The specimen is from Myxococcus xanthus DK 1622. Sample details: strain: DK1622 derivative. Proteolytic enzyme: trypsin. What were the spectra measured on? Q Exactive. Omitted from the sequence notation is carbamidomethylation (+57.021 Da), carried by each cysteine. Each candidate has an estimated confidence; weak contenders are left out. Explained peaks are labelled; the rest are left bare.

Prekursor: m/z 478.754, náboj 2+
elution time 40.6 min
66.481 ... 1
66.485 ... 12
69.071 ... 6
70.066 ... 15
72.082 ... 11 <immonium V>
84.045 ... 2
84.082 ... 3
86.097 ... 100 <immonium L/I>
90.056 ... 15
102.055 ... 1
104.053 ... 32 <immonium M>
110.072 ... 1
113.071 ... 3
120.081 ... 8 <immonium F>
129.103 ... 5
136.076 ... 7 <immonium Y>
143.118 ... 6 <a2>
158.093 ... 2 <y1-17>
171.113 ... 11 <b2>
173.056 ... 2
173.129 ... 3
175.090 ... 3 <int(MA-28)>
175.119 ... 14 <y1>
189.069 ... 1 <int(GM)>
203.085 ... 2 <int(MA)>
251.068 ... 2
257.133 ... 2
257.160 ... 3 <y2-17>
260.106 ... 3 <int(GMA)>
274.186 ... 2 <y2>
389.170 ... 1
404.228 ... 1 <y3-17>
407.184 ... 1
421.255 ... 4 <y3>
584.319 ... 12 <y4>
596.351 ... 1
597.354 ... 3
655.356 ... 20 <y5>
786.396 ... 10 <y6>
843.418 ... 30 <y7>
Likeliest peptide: IGMAYFVR
Certainty: 99%
Next best: none
Mods: none
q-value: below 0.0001
Organism: Myxococcus xanthus
Measured neutral mass: 955.493 Da
Residues the ladder does not order: none